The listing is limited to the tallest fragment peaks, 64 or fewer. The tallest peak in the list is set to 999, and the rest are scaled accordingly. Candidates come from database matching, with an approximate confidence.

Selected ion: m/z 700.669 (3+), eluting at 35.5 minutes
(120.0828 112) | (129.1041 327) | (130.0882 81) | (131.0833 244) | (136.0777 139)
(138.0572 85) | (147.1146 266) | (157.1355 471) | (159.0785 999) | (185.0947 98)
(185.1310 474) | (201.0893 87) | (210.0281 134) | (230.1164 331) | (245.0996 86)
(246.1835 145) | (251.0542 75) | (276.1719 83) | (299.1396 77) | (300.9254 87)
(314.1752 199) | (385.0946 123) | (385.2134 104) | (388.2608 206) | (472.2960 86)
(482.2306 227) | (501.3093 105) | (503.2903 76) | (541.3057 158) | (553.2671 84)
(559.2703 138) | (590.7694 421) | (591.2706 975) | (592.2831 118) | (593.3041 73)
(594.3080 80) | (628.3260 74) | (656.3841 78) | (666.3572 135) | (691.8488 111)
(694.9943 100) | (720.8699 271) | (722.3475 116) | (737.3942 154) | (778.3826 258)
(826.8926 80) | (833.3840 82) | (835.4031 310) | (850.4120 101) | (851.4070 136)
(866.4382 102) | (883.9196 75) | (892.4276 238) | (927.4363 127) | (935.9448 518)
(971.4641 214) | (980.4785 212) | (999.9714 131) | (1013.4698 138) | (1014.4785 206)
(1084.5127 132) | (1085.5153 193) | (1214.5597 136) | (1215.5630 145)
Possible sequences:
1. TGASNNN[Deamidated]GQFKNEAYDAAVK, probability 95%
Mods: deamidation on N7
Formula: C88H134N26O34
Intensity explained: 53%
Source protein: Peptide ABC transporter substrate-binding protein (KIJ07_01280, A0ABS7V131)
Protein's organism: Leuconostoc gelidum
Neutral mass: 2098.985 Da
Order not fixed by the main ion series: G8-Q9, F10-K11
Fragment ions:
  147.1146 y1 +K
  246.1835 y2 +V
  388.2608 y4 +AA
  503.2903 y5 +D
  666.3572 y6 +Y
  737.3942 y7 +A
  866.4382 y8 +E
  980.4785 y9 +N
  628.3260 y11++ +FK
  720.8699 y13++ +GQ
  778.3826 y14++ +N[Deamidated]
  835.4031 y15++ +N
  892.4276 y16++ +N
  935.9448 y17++ +S
  971.4641 y18++ +A
  999.9714 y19++ +G
  159.0785 b2 +TG
  230.1164 b3 +A
  129.1041 y1-H2O
  130.0882 y1-NH3
  482.2306 y9-NH3++
  826.8926 y15-NH3++
  883.9196 y16-NH3++
  927.4363 y17-NH3++
  299.1396 b4-H2O
  131.0833 a2
  694.9943 precursor-NH3+++
  201.0893 internal-EA
  276.1719 internal-FK
  120.0828 imm F
  136.0777 imm Y

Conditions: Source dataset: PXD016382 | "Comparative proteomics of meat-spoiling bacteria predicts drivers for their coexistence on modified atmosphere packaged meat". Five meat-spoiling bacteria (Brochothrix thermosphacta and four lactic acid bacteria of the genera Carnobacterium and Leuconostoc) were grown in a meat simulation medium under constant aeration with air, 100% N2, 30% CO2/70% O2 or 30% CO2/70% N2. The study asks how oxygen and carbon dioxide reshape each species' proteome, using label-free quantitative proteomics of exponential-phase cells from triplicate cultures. Sample conditions: material: bacterial cells; medium: meat simulation medium; time: exponential growth phase. Peptides were generated by digestion with trypsin. Instrument: Q Exactive HF-X, HCD.